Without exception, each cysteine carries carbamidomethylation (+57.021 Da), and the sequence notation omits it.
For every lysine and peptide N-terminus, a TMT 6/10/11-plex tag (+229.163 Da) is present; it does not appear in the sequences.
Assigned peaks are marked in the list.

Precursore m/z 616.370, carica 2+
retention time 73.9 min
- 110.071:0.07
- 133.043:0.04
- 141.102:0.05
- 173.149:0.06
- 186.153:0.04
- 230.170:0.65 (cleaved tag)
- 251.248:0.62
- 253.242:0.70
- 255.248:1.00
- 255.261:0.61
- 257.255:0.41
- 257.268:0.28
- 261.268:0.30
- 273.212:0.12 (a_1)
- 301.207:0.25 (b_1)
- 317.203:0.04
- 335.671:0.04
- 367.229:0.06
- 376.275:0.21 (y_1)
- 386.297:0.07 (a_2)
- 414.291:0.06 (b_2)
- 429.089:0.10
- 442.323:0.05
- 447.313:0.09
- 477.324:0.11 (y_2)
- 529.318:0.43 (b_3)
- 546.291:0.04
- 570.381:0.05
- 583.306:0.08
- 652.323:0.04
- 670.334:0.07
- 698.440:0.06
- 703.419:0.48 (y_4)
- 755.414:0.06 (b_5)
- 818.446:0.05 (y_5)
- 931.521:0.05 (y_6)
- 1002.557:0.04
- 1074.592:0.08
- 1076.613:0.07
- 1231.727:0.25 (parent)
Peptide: AIDPETK
P(correct): 0.98
Formula: C49[13C]8H96N10[15N]2O17; Neutral mass: 1230.725 Da; Order not fixed by the main ion series: P4-E5

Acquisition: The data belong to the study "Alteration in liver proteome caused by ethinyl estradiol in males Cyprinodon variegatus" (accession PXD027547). The analysed material came from Cyprinodon variegatus. Experimental condition: run type: fraction series; material: liver; sex: male; TMT mix: 5 ethinyl estradiol 100 ng/L pools and 5 solvent control (DMSO) pools; time: 7 days exposure. The proteins were cleaved with trypsin. Mass spectrometer: LTQ Orbitrap Elite.